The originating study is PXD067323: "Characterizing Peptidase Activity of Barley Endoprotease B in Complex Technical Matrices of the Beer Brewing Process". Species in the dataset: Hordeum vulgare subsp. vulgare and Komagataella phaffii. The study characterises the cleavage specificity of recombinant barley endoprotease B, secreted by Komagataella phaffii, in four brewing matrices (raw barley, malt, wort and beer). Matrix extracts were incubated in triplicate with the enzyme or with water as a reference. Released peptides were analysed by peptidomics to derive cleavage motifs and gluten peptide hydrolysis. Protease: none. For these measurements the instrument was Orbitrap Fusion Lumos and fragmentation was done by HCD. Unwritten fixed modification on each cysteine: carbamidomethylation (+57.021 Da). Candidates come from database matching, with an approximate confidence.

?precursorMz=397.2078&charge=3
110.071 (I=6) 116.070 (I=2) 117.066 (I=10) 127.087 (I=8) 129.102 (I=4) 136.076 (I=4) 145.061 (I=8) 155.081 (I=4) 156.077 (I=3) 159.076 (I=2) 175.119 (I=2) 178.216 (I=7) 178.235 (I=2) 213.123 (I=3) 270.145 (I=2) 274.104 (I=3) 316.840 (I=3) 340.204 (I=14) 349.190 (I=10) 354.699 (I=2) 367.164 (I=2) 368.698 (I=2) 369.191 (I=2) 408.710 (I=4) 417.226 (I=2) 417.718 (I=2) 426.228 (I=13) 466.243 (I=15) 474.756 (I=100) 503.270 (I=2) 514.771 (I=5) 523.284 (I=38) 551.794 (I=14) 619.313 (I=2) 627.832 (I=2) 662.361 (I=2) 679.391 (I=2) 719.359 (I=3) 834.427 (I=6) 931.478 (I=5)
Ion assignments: 116.070 is y1+, 117.066 is a2+, 127.087 is int. GP-CO, 145.061 is b2+, 155.081 is int. GP, 213.123 is y2+, 270.145 is y3+, 316.840 is y9+++, 340.204 is y6++, 349.190 is y10+++, 367.164 is int. PPGD, 369.191 is int. DRP, 417.226 is y8-H2O++, 417.718 is y8-NH3++, 426.228 is y8++, 466.243 is y9-NH3++, 474.756 is y9++, 514.771 is y10-NH3++, 523.284 is y10++, 551.794 is y11++, 679.391 is y6+, 834.427 is y8-NH3+, 931.478 is y9-NH3+
Leading candidate: SGPPGDRPRGPP
Certainty: very high, 99%
Chemical formula: C50H80N18O16
Monoisotopic mass: 1188.6000 Da
Precursor mass error: +1.3 ppm
Bond coverage: 8 of 11
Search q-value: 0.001
Source protein: Predicted protein (F2CQ57)
Protein positions: 104-115
Organism: Hordeum vulgare